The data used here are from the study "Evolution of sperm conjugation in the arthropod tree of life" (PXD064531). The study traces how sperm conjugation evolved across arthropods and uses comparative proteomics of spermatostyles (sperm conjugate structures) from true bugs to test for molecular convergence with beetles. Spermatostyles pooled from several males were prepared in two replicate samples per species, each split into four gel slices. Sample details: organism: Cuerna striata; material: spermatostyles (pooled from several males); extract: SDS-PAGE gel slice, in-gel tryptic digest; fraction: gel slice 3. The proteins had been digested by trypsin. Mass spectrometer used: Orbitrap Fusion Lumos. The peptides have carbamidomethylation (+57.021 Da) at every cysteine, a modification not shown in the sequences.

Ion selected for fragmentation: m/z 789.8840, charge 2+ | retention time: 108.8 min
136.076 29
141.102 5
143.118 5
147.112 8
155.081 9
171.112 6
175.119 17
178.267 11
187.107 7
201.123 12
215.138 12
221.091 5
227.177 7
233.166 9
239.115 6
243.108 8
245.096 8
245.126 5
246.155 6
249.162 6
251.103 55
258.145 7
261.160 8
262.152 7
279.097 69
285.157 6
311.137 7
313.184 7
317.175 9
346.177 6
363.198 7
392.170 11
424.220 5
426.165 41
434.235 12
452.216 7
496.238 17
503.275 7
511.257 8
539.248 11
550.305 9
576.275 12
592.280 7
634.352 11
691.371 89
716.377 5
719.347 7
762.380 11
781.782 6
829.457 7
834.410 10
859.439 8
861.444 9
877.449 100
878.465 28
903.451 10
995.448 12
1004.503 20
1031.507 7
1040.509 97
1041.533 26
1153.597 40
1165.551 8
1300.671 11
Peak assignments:
y1+ 175.119
y2+ 262.152
y3+ 363.198
y4+ 434.235
y6+ 634.352
y7+ 691.371
y8+ 877.449
y9+ 1040.509
y10+ 1153.597
y11+ 1300.671
b2+ 279.097
b3+ 426.165
b4+ 539.248
y2-NH3+ 245.126
y8-H2O+ 859.439
a2+ 251.103
a4+ 511.257
internal-SL 201.123
internal-FL-CO 233.166
internal-GSL 258.145
internal-FL 261.160
internal-YF 311.137
internal-YFL 424.220
imm(Y) 136.076
Candidates:
  DYFLYWGSLATSR	very strong
PTMs: none | Formula: C75H103N17O21 | Monoisotopic mass: 1577.7514 Da | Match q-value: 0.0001 | Precursor neutral mass: 1577.753 Da | Order not shown by the fragments: D1-Y2, S8-L9
Likely also present: LEPM[+15.9949]FSLVAVVGLGDNNVGYEK (3+), giving y1+ 147.112, y4+ 496.238, b7+ 834.410, b9+ 1004.503, y11+ 1165.551